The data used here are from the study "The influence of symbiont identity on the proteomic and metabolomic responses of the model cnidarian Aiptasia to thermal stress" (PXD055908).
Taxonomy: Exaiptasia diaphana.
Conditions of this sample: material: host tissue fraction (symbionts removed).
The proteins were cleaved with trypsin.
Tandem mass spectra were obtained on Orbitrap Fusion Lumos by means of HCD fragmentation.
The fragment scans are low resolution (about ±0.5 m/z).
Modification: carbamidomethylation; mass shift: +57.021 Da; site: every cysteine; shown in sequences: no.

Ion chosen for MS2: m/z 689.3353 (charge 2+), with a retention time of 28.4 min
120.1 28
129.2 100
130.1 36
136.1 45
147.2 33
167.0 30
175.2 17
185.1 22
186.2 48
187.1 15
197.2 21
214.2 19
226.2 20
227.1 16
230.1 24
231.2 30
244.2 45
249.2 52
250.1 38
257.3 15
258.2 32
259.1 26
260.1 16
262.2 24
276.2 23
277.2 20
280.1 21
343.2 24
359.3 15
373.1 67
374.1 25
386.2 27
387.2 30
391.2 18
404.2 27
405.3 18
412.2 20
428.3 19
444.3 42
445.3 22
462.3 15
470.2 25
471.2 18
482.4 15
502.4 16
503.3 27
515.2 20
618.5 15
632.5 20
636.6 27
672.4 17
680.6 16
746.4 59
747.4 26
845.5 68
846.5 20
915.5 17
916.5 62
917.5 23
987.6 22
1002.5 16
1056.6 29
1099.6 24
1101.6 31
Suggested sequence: EFNAAVNEVQEK
Match probability: 99%
Competing matches: none found
Modifications: none
Formula: C59H92N16O22
Calculated monoisotopic mass: 1376.6572 Da
Mass error: -0.8 ppm
Cleavages seen: 10 of 11
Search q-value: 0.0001
From protein: MICOS complex subunit MIC19 (A0A913X127)
Location: 138-149
Order not shown by the fragments: E1-F2
Annotation:
  120.1 F immonium
  129.2 y1-H2O
  147.2 y1
  249.2 a2
  258.2 y2-H2O
  276.2 y2
  277.2 b2
  373.1 b3-H2O
  386.2 y3-H2O
  387.2 y3-NH3
  391.2 b3
  404.2 y3
  444.3 b4-H2O
  462.3 b4
  503.3 y4
  515.2 b5-H2O
  632.5 y5
  680.6 parent-H2O²⁺
  746.4 y6
  747.4 y6 13C
  845.5 y7
  846.5 y7 13C
  916.5 y8
  917.5 y8 13C
  987.6 y9
  1101.6 y10